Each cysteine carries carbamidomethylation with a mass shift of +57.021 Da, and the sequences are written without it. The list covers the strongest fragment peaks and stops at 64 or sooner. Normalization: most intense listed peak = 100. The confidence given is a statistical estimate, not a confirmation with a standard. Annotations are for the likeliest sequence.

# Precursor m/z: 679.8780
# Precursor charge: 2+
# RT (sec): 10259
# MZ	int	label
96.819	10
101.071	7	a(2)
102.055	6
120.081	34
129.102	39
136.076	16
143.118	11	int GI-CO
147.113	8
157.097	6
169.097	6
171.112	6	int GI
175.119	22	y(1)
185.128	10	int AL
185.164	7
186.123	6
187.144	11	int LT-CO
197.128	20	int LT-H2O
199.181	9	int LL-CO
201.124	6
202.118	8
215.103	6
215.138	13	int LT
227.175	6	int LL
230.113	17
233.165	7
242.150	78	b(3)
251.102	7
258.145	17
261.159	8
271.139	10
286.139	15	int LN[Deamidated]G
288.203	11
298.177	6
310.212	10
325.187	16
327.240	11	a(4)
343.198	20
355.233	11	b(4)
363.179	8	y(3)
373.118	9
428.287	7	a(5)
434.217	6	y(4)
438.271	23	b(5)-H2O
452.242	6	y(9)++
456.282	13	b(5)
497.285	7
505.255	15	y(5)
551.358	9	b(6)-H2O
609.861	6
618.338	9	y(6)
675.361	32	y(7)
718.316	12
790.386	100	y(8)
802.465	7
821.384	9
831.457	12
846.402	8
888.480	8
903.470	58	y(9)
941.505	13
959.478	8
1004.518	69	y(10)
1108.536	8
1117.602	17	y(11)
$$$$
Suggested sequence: GALLTLN[Deamidated]GIAAGMR
Posterior probability: 0.99
Modified residues: deamidation on N7; Matched intensity: 61%; Cleavages seen: 10 of 13

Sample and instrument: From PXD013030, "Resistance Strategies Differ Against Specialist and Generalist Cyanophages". Sample details: organism: Synechococcus; treatment: uninfected. Enzyme: trypsin. Setup: Q Exactive, HCD.